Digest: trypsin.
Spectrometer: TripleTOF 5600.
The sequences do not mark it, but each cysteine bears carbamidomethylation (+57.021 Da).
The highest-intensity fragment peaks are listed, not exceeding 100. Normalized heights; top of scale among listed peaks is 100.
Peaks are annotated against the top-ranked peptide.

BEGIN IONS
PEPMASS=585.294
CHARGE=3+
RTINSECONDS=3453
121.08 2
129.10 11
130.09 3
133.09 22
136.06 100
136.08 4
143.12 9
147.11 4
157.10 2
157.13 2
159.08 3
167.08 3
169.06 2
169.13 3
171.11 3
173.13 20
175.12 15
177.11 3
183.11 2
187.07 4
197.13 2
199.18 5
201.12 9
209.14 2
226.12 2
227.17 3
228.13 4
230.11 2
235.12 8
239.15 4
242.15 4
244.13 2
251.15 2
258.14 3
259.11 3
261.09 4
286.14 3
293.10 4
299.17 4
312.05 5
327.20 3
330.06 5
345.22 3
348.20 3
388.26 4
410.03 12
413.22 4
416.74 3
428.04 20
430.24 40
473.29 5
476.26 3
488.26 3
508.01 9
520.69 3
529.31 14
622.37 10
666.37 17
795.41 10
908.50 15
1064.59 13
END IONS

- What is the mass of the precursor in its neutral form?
  Take the m/z, subtract 1.00728, multiply what remains by 3, and you get 1752.860 Da.

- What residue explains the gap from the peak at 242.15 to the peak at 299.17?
  The gap comes to 57.02. The residue that fits is glycine (G), residue mass 57.02.

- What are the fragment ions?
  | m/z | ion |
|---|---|
| 175.12 | y1 |
| 228.13 | internal GLG |
| 242.15 | b3 |
| 286.14 | internal EGV |
| 299.17 | b4 |
| 413.22 | y4-NH3 |
| 430.24 | y4 |
| 529.31 | y5 |
| 666.37 | y6 |
| 795.41 | y7 |
| 908.50 | y8 |
| 1064.59 | y10 |

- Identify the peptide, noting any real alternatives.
  AGLGMMEGVLEHVPSAR
Confidence: confident, 99%
Could also be: none found

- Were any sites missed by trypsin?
  Count: 0.

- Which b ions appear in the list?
  b3 and b4.

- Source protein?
  Uracil phosphoribosyltransferase (upp, A6TCB0), residues 79 to 95.